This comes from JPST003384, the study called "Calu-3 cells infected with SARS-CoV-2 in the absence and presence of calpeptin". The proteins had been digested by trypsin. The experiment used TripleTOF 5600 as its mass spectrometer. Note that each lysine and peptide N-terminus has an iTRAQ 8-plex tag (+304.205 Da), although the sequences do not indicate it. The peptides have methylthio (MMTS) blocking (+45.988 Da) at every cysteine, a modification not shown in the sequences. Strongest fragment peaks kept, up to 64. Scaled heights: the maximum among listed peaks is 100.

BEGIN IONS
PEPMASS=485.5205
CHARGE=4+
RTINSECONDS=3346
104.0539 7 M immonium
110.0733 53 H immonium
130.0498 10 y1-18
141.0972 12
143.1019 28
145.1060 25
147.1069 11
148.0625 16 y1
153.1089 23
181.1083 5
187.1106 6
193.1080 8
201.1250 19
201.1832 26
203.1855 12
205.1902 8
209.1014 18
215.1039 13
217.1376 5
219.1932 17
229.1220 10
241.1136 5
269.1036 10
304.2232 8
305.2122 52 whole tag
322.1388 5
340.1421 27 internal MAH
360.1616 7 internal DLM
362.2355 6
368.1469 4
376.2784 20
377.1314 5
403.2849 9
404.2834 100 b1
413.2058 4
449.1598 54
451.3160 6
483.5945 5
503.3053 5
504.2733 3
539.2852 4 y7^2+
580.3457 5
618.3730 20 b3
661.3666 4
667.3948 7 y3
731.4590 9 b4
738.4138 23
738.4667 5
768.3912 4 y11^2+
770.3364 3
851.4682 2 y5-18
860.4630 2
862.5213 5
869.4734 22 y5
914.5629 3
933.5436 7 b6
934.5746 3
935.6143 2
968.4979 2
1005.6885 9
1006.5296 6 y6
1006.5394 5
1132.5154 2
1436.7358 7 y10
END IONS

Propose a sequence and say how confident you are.
VVDLMAHMASKE - secure